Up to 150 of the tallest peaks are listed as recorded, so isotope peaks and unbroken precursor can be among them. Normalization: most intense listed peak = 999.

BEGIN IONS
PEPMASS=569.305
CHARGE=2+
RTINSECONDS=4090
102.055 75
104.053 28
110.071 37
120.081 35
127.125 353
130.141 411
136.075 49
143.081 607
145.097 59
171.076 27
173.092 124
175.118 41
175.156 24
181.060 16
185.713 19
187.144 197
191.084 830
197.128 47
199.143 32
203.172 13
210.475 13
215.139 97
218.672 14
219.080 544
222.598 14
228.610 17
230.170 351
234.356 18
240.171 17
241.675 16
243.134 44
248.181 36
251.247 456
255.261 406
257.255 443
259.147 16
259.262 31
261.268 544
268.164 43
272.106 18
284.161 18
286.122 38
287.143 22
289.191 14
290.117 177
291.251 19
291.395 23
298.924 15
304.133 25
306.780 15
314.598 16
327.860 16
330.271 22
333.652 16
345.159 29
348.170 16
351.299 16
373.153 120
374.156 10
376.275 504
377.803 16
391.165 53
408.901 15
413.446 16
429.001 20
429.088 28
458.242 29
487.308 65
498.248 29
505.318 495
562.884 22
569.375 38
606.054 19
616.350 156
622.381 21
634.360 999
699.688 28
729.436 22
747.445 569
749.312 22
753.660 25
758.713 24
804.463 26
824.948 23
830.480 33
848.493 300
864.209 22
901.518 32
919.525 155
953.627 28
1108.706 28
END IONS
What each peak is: {"376.275": "y1", "505.318": "y2", "634.360": "y3", "747.445": "y4", "848.493": "y5", "919.525": "y6", "219.080": "b2", "290.117": "b3", "391.165": "b4", "487.308": "y2-H2O", "616.350": "y3-H2O", "729.436": "y4-H2O", "830.480": "y5-H2O", "901.518": "y6-H2O", "272.106": "b3-H2O", "373.153": "b4-H2O", "191.084": "a2", "145.097": "internal AT-CO", "173.092": "internal AT", "187.144": "internal TL-CO", "197.128": "internal TL-H2O", "215.139": "internal TL", "243.134": "internal LE", "286.122": "internal MAT-H2O", "304.133": "internal MAT", "102.055": "immonium E", "104.053": "immonium M", "230.170": "intact tag", "127.125": "reporter", "130.141": "reporter", "374.156": "b4-H2O+i"}
Assignment: SMATLEEK(+229.16) [firm]
Modified residues: a TMT 6/10/11-plex tag on K8; Explained intensity: 65%; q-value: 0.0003; Precursor neutral mass: 1136.595 Da; Order not shown by the fragments: S1-M2

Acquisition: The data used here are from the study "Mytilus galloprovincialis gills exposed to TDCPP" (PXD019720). Species of origin: Mytilus galloprovincialis. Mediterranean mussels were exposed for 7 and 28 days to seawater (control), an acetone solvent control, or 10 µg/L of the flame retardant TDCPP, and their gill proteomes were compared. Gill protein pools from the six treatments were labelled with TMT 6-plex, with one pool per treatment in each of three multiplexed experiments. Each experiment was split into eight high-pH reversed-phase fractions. Sample details: run type: fraction series; material: gills; mixed conditions: control, solvent control (acetone) and TDCPP 10 µg/L at 7 and 28 days; extract: high pH reversed-phase peptide fraction; fraction: fraction 1. Protease used: trypsin. For these measurements the instrument was LTQ Orbitrap Elite.